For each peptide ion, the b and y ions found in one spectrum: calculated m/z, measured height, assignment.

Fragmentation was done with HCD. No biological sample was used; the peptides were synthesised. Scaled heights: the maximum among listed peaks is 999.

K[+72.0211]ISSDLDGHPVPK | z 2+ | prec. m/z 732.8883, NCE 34
(147.113 90) <y1>;
(244.166 690) <y2>;
(314.207 273) <b2>;
(343.234 20) <y3>;
(401.239 175) <b3>;
(440.287 307) <y4>;
(513.249 43) <b9++>;
(576.288 39) <y11++>;
(577.346 29) <y5>;
(603.298 27) <b5>;
(634.367 150) <y6>;
(749.394 71) <y7>;
(831.409 22) <b7>;
(862.478 131) <y8>;
(977.505 94) <y9>;
(1025.490 106) <b9>;
(1064.537 155) <y10>;
(1122.543 42) <b10>;
(1151.569 999) <y11>;
(1221.611 77) <b11>;
(1264.653 118) <y12>

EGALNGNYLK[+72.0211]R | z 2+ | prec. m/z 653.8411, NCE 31
(175.119 912) <y1>;
(187.071 449) <b2>;
(258.108 607) <b3>;
(371.193 112) <b4>;
(375.235 341) <y2>;
(488.319 447) <y3>;
(560.809 7) <y9++>;
(651.382 321) <y4>;
(656.300 42) <b7>;
(765.425 79) <y5>;
(819.363 14) <b8>;
(822.447 999) <y6>;
(936.490 774) <y7>;
(1049.574 218) <y8>;
(1120.611 33) <y9>;
(1132.563 15) <b10>

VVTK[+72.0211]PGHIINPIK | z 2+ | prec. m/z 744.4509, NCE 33
(147.113 177) <y1>;
(199.144 290) <b2>;
(260.197 36) <y2>;
(300.192 81) <b3>;
(357.250 206) <y3>;
(471.293 93) <y4>;
(494.801 137) <y9++>;
(500.308 36) <b4>;
(584.377 95) <y5>;
(594.859 73) <y10++>;
(645.382 47) <y11++>;
(694.917 27) <y12++>;
(697.461 55) <y6>;
(791.441 67) <b7>;
(834.520 24) <y7>;
(891.541 49) <y8>;
(904.525 56) <b8>;
(988.594 999) <y9>;
(1017.609 38) <b9>;
(1131.652 125) <b10>;
(1188.710 56) <y10>;
(1289.758 153) <y11>

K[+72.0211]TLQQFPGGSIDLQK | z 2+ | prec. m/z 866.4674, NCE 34
(147.113 127) <y1>;
(275.171 85) <y2>;
(302.171 311) <b2>;
(388.255 96) <y3>;
(415.255 205) <b3>;
(503.282 123) <y4>;
(543.314 93) <b4>;
(616.366 41) <y5>;
(671.372 54) <b5>;
(703.398 42) <y6>;
(760.420 74) <y7>;
(817.441 113) <y8>;
(818.441 74) <b6>;
(914.494 999) <y9>;
(915.493 529) <b7>;
(1061.563 247) <y10>;
(1189.621 87) <y11>;
(1317.680 37) <y12>;
(1430.764 54) <y13>